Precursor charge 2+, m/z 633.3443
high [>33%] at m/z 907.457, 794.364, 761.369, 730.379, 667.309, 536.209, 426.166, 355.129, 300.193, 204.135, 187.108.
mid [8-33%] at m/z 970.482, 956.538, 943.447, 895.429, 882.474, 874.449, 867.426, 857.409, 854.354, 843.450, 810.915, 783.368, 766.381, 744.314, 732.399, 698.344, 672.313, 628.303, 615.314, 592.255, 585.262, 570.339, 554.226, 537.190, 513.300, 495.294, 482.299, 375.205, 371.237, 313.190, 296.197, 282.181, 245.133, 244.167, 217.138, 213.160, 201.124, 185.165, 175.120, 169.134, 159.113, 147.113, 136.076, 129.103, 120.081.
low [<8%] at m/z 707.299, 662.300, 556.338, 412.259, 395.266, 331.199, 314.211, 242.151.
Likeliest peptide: SVLVTVLQAC[+47.9847]GK, probability 90%
Mods: trioxidation on C10
Elemental formula: C53H96N14O19S
Share of listed intensity explained: 37%
Bonds covered: 10 of 11
Protein: Eukaryotic translation initiation factor 5A (BN1205_000540, A0A0F7V824)
Position in protein: 141-152
Organism: Toxoplasma gondii
Order not shown by the fragments: S1-V2
Fragment annotation: 129.10 y1-H2O; 147.11 y1; 159.11 a2; 187.11 b2; 204.14 y2; 282.18 b3-H2O; 296.20 internal LVT-H2O; 300.19 b3; 313.19 internal LQA; 314.21 internal LVT; 355.13 y3; 412.26 internal VLQA; 426.17 y4; 482.30 b5-H2O; 554.23 y5; 667.31 y6; 766.38 y7; 867.43 y8

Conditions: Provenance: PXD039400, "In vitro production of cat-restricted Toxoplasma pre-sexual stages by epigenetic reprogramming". Organisms in this study: Homo sapiens and Toxoplasma gondii RH. Sample conditions: strain: RH AP2XII-1 mAID / AP2XI-2 mAID; material: infected human foreskin fibroblast cells; genotype: AP2XII-1 and AP2XI-2 conditional double knockdown (auxin-inducible degron); treatment: indole-3-acetic acid (AP2 depletion); time: 48 h; medium: DMEM with 10% fetal bovine serum. The protease here was trypsin. Data were collected on Q Exactive HF.